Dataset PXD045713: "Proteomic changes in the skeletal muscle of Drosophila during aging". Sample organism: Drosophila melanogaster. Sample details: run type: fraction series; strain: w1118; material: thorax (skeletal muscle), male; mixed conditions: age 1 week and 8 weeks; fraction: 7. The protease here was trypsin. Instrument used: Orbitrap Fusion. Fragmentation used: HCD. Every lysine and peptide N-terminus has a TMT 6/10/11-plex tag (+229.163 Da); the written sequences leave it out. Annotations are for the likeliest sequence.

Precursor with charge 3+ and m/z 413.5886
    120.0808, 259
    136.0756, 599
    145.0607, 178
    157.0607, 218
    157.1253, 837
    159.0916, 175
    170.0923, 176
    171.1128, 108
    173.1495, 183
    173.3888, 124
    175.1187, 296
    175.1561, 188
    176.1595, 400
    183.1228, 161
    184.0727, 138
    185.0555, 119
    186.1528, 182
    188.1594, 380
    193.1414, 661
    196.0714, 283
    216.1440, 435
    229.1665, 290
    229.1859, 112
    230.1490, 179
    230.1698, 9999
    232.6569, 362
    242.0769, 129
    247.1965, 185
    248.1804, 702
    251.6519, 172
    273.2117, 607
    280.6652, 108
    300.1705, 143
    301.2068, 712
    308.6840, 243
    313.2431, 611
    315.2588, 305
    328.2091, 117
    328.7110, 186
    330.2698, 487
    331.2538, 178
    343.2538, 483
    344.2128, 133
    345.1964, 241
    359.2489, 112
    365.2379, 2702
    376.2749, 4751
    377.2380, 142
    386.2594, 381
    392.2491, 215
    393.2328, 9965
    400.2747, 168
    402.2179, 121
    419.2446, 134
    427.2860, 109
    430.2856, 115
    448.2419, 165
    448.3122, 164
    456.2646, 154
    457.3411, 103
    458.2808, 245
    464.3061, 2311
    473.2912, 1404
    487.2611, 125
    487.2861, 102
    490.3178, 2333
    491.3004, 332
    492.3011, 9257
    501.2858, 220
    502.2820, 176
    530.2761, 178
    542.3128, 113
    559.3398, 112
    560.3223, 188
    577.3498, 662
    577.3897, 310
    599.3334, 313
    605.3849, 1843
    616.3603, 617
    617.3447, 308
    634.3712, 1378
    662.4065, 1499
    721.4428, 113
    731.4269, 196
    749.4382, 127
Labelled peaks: 376.2749 y1 +K, 490.3178 y2 +N, 577.3498 y3 +S, 634.3712 y4 +G, 393.2328 b1 +Y, 492.3011 b2 +V, 605.3849 b3 +L, 662.4065 b4 +G, 749.4382 b5 +S, 359.2489 y1-NH3, 473.2912 y2-NH3, 559.3398 y3-H2O, 560.3223 y3-NH3, 280.6652 y3-NH3 2+, 616.3603 y4-H2O, 617.3447 y4-NH3, 308.6840 y4-H2O 2+, 731.4269 b5-H2O, 365.2379 a1, 464.3061 a2, 577.3897 a3, 721.4428 a5, 145.0607 int(GS), 171.1128 int(LG), 136.0756 imm Y, 230.1698 whole tag
Candidate: YVLGSNK, secure
Molecular formula: C51[13C]8H97N11[15N]2O15
Monoisotopic mass: 1237.7436 Da
Precursor mass error: +0.3 ppm
Intensity explained: 77%
Backbone bonds with an ion: 6 of 6
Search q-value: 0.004
Species: Drosophila melanogaster
Order not fixed by the main ion series: none